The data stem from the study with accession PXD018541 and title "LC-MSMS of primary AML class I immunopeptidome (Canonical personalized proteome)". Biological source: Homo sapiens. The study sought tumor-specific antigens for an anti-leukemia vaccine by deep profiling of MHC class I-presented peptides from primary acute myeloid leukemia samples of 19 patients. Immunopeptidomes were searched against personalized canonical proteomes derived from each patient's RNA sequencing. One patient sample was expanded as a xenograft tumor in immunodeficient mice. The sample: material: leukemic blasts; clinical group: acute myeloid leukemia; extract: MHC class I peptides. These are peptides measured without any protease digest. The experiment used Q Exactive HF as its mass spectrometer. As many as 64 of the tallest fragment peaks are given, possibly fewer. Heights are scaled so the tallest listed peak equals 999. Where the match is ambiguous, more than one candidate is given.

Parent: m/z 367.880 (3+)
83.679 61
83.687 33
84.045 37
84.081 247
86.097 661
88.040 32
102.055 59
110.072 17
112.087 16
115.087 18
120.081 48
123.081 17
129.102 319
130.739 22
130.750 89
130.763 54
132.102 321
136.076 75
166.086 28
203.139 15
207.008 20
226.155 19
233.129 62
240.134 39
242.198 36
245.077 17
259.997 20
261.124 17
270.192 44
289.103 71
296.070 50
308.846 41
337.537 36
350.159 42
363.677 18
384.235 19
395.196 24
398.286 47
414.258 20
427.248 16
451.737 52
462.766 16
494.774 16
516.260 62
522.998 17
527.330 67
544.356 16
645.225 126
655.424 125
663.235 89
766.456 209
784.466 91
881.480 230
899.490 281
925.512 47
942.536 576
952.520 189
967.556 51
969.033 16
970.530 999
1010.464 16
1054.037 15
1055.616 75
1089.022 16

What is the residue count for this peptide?
A total of 9 residues.

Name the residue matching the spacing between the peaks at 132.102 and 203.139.
The two peaks differ by 71.037; this matches alanine (A), residue mass 71.037.

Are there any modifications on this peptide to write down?
No, there is none to report.

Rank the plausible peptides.
RLKEKEDAL - secure, 98%

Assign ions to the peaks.
y_1 (132.102), y_2 (203.139), b_2 (270.192), b_3 (398.286), b_4 (527.330), b_5 (655.424), b_6 (784.466), b_7 (899.490), b_8 (970.530), b_6-H2O (766.456), b_7-H2O (881.480), b_8-H2O (952.520), a_2 (242.198), a_8 (942.536), ED internal (245.077), imm E-H2O (84.045), imm K-NH3 (84.081), imm L/I (86.097), imm D (88.040), imm E (102.055), imm R-NH3 (112.087)

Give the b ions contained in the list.
b2, b3, b4, b5, b6, b7 and b8.

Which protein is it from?
DnaJ homolog subfamily C member 1 (DNAJC1, Q96KC8), residues 256 to 264.

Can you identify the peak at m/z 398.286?
m/z: 398.286 | Ion: b_3 | Description: the first 3 residues (RLK), charge 1+

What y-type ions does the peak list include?
y1 and y2.